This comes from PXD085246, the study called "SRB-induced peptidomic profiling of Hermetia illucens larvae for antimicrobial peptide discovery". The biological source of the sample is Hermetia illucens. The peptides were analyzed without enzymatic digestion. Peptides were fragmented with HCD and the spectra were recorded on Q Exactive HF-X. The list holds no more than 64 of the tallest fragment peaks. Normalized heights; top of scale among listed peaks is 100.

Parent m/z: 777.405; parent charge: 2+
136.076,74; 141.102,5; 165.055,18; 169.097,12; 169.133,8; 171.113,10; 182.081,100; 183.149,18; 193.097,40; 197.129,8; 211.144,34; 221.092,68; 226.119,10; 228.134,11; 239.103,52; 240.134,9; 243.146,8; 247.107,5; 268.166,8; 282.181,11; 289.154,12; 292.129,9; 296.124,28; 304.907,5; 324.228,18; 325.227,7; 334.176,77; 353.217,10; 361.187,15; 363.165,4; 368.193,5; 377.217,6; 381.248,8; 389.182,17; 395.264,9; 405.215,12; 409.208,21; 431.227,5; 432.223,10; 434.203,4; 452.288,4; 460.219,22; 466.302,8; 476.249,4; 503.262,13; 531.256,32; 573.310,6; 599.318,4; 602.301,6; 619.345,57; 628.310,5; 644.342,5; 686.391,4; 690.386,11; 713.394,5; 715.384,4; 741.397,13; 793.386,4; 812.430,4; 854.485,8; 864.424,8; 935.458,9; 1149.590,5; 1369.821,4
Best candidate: GYLAPAGYAAPLLGGY
Certainty: almost certain, 99%
Lower-ranked matches: none found
Modifications: none; Elemental formula: C75H108N16O20; Share of listed intensity explained: 80%; Cleavages seen: 11 of 15; Observed mass: 1552.795 Da
Fragment ions: 182.081 y1 | 334.176 b3 | 136.076 immonium Y | 221.092 b2 | 619.345 y6 | 239.103 y2 | 193.097 a2 | 211.144 int. PL | 531.256 int. PAGYAA | 296.124 y3 | 460.219 int. PAGYA | 409.208 y4 | 183.149 int. PL-CO | 324.228 int. PLL | 389.182 int. PAGY | 169.097 int. AP | 405.215 b4 | 690.386 y7 | 282.181 int. LAP | 228.134 int. LGG | 353.217 int. LAPA | 226.119 int. PAG | 171.113 int. LG | 395.264 int. APLL | 292.129 int. AGY | 935.458 b10 | 240.134 int. APA | 864.424 b9 | 381.248 int. PLLG | 573.310 b6 | 377.217 a4 | 141.102 int. AP-CO | 1149.590 y12 | 363.165 int. AGYA | 793.386 b8